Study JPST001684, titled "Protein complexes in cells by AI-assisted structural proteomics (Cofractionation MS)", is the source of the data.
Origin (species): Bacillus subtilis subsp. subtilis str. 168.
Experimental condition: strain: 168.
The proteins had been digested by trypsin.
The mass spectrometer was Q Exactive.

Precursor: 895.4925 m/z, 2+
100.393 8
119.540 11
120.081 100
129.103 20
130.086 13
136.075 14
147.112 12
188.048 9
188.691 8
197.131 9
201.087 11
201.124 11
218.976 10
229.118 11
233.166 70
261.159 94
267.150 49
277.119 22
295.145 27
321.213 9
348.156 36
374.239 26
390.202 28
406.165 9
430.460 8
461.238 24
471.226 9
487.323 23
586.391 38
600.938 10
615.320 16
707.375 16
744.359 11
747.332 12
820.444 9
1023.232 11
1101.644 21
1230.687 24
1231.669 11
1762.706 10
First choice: LFEAVEGMDVIVILNK, 0.98
Modified residues: none
Formula: C82H136N18O24S
Monoisotopic mass: 1788.9696 Da
Matched intensity: 62%
Bonds covered: 7 of 15
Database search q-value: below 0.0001
Protein: tRNA modification GTPase MnmE (mnmE, P25811)
Species: Bacillus subtilis
Order not fixed by the main ion series: L1-F2, V5-I11, L14-N15
Assigned peaks:
120.081 imm. F
261.159 b2+
233.166 a2+
586.391 y5+
348.156 int FEA
390.202 b3+
374.239 y3+
461.238 b4+
487.323 y4+
277.119 int FE
129.103 y1-H2O+
130.086 y1-NH3+
147.112 y1+
201.124 int VE-CO
229.118 int VE
201.087 int EA